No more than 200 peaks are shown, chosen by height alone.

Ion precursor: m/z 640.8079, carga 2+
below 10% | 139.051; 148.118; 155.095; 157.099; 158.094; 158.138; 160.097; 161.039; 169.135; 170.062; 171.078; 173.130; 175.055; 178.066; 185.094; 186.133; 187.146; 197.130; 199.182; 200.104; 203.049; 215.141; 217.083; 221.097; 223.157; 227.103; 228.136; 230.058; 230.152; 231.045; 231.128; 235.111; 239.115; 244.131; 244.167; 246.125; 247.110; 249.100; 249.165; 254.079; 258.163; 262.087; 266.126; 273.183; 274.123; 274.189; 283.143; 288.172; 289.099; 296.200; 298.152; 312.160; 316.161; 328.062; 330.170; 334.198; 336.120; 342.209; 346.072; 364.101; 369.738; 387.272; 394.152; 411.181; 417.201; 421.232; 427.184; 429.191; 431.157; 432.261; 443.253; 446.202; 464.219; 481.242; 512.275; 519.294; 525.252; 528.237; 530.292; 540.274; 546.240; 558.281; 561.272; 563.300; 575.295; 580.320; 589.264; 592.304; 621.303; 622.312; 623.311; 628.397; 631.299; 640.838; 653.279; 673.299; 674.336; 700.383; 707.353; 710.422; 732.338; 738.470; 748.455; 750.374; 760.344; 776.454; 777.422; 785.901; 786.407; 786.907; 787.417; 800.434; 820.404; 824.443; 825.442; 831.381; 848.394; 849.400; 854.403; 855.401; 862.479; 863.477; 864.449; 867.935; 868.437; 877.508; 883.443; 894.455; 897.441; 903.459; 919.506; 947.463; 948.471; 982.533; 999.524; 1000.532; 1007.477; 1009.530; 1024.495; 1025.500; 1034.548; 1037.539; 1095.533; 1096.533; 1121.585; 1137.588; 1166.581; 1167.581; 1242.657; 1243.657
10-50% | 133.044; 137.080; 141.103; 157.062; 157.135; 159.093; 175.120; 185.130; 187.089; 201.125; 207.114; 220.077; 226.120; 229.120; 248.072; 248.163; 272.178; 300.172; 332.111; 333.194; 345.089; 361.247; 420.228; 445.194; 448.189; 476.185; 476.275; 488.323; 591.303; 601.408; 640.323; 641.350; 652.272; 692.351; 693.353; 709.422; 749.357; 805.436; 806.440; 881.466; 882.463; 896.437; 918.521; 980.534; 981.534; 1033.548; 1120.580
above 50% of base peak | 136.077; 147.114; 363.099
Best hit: C(+57.02)SDLLTDDITK (prob. 0.99)
Mods: carbamidomethylation on C1
Mass error: +3.6 ppm
Backbone bonds with an ion: 10 of 10
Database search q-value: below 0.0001
From protein: Lysozyme (P48816)
Protein positions: 93-103
Stretches of unproven order: none
Annotation: 363.099 (b3); 147.114 (y1); 692.351 (y6); 133.044 (a1); 805.436 (y7); 220.077 (a2); 248.163 (y2); 345.089 (b3-H2O); 1033.548 (y9); 248.072 (b2); 445.194 (int LTDD); 332.111 (int TDD); 918.521 (y8); 476.275 (y4); 591.303 (y5); 806.440 (y7 13C); 476.185 (b4); 1120.580 (y10); 448.189 (a4); 361.247 (y3); 693.353 (y6 13C); 230.058 (b2-H2O); 1034.548 (y9 13C); 230.152 (y2-H2O); 364.101 (b3 13C); 1121.585 (y10 13C); 674.336 (y6-H2O); 330.170 (int LTD); 312.160 (int LTD-H2O); 148.118 (y1 13C); 561.272 (a5); 443.253 (int DLLT); 592.304 (y5 13C); 249.165 (y2 13C); 589.264 (b5)
Another precursor seems to contribute: IAYGDGVDKHTELVSWK [z=3] - 185.130 (b2); 333.194 (y2); 420.228 (y3); 519.294 (y4); 862.479 (y7); 1242.657 (y10)

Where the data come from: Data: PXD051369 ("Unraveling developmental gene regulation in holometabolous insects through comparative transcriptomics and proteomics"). The sample was taken from Bombyx mori. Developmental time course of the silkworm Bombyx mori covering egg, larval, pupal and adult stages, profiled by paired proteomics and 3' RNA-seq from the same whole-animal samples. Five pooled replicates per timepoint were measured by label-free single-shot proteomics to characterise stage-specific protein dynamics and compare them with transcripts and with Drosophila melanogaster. Experimental condition: material: whole animal; time: egg, freshly laid (white); stage: egg. The enzyme used for digestion was trypsin. Mass spectrometer Orbitrap Exploris 480, fragmentation HCD.